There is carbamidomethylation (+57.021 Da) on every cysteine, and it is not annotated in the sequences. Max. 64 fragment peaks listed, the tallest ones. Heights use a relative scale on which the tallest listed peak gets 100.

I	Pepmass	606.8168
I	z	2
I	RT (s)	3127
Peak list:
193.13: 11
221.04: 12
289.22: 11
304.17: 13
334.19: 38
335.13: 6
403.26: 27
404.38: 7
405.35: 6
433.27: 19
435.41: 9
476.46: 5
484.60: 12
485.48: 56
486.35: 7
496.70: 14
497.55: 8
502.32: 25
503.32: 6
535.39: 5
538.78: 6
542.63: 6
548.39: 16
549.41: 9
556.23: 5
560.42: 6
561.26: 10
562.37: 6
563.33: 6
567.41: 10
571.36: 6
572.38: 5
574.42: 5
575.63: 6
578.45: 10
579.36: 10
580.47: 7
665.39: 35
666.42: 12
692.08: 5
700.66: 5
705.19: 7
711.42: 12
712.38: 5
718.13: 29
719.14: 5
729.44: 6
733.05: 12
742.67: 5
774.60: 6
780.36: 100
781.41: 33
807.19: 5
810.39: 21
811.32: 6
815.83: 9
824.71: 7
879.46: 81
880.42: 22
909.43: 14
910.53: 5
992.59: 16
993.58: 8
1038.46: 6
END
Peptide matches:
1. GYIVDYVVER - confident
Molecular formula: C56H85N13O17; Backbone bonds with an ion: 9 of 9; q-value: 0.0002; Source protein: FAD-binding FR-type domain-containing protein (TCDM_07893, V5ATK8); Species: Trypanosoma cruzi; Observed mass: 1211.619 Da
Fragment annotation: 193.13 -> a(2), 221.04 -> b(2), 304.17 -> y(2), 334.19 -> b(3), 403.26 -> y(3), 404.38 -> y(3) 13C, 433.27 -> b(4), 496.70 -> y(8)++, 502.32 -> y(4), 503.32 -> y(4) 13C, 548.39 -> b(5), 578.45 -> y(9)++, 665.39 -> y(5), 666.42 -> y(5) 13C, 711.42 -> b(6), 712.38 -> b(6) 13C, 780.36 -> y(6), 781.41 -> y(6) 13C, 810.39 -> b(7), 811.32 -> b(7) 13C, 879.46 -> y(7), 880.42 -> y(7) 13C, 909.43 -> b(8), 910.53 -> b(8) 13C, 992.59 -> y(8), 993.58 -> y(8) 13C, 1038.46 -> b(9)

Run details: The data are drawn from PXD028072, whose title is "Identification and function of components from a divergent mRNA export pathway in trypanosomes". The specimen is from Trypanosoma cruzi Dm28c. Affinity-purified proteins were run into 4–12% NuPAGE gel, silver-stained, excised and digested in-gel with trypsin; peptides were analysed by nano LC-MS/MS on C18 with an Orbitrap (data-dependent CID). Sample conditions: strain: Dm28c; genotype: wild type. The enzyme used for digestion was trypsin. The mass spectrometer was LTQ Orbitrap XL ETD. MS2 resolution: low (0.5 m/z tolerance).